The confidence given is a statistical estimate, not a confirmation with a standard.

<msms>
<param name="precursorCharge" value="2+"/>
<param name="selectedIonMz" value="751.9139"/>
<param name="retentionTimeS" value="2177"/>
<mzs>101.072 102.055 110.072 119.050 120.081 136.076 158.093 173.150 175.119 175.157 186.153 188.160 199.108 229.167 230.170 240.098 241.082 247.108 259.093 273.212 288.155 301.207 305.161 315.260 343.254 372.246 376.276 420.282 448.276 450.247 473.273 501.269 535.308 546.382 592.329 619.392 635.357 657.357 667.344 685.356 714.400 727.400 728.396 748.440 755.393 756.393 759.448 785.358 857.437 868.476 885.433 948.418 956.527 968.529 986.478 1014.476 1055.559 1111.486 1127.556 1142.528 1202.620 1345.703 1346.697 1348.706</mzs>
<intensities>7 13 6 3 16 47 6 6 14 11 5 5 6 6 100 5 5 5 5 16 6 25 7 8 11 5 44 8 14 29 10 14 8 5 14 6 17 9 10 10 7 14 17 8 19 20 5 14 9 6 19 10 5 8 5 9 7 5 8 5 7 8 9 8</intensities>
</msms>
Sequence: (tmt)-AFSGYLGSDK(tmt) [0.99]
Modified residues: a TMT 6/10/11-plex tag on the N-terminus and a TMT 6/10/11-plex tag on K10; Molecular formula: C63[13C]8H109N13[15N]2O20; Precursor mass error: -3.3 ppm; Matched intensity: 49%; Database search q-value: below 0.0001; Protein: S-formylglutathione hydrolase (esd, Q567K2); Observed mass: 1501.813 Da; Residues whose order the peaks leave open: G7-D9
Annotated peaks:
y1+ +K(tmt)	376.28
y4+ +GSD	635.36
y5+ +L	748.44
y7+ +GY	968.53
y8+ +S	1055.56
y9+ +F	1202.62
b1+ +(tmt)-A	301.21
b2+ +F	448.28
b3+ +S	535.31
b4+ +G	592.33
b5+ +Y	755.39
b6+ +L	868.48
b9+ +GSD	1127.56
a1+	273.21
a2+	420.28
a5+	727.40
imm(F)	120.08
imm(Y)	136.08
intact tag	230.17

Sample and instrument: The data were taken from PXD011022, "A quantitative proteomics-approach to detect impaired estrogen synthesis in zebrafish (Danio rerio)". The origin of the sample is Danio rerio. The protein sample was treated with trypsin for digestion. Measured on Q Exactive.